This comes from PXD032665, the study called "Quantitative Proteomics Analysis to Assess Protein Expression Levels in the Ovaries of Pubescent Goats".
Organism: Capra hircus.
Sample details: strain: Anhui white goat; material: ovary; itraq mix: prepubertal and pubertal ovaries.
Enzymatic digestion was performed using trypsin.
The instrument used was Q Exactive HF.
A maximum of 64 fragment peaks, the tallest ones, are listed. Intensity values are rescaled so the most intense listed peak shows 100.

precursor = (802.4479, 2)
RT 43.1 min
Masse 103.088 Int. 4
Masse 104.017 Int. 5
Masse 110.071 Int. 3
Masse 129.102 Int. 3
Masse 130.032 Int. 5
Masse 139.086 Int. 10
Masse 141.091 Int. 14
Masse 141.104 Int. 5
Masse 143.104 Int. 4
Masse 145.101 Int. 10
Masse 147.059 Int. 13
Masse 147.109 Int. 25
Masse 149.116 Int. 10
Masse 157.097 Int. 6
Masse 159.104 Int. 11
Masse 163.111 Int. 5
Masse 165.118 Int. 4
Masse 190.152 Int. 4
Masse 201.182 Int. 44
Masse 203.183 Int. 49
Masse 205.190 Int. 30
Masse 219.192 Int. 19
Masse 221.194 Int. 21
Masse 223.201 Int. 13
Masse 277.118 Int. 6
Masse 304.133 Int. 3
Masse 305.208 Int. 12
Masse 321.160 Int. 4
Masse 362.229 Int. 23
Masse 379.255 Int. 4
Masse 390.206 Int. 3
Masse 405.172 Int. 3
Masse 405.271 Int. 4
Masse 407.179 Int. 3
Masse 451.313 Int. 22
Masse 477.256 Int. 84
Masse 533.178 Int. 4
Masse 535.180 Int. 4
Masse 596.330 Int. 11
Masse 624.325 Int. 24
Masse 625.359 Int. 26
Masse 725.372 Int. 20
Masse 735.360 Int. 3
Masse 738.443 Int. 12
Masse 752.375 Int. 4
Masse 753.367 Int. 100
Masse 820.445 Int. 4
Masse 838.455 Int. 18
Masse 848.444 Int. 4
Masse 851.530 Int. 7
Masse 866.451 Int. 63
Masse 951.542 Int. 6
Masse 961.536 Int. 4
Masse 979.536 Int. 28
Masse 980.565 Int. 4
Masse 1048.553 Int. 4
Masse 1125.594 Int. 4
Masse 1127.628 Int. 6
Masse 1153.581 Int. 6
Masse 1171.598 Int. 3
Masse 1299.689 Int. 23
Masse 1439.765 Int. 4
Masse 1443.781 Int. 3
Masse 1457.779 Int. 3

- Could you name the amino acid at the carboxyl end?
  Lysine (K)

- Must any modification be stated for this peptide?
  Yes. Modification list: an iTRAQ 8-plex tag on the N-terminus, propionamide on C7 and an iTRAQ 8-plex tag on K8.

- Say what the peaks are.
  * 451.313 = y1 +K(+304.21)
* 625.359 = y2 +C(+71.04)
* 738.443 = y3 +L
* 851.530 = y4 +L
* 980.565 = y5 +E
* 1127.628 = y6 +F
* 362.229 = b1 +(+304.21)-G
* 477.256 = b2 +D
* 624.325 = b3 +F
* 753.367 = b4 +E
* 866.451 = b5 +L
* 979.536 = b6 +L
* 1153.581 = b7 +C(+71.04)
* 735.360 = b4-18
* 848.444 = b5-18
* 961.536 = b6-18
* 596.330 = a3
* 725.372 = a4
* 838.455 = a5
* 951.542 = a6
* 277.118 = int. FE
* 305.208 = whole tag

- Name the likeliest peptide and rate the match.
  (+304.21)-GDFELLC(+71.04)K(+304.21)
Match confidence: good

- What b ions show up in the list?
  b1, b2, b3, b4, b5, b6 and b7.

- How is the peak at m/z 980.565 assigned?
  Peak at m/z 980.565, assigned y5: the last 5 residues (ELLCK), charge 1+.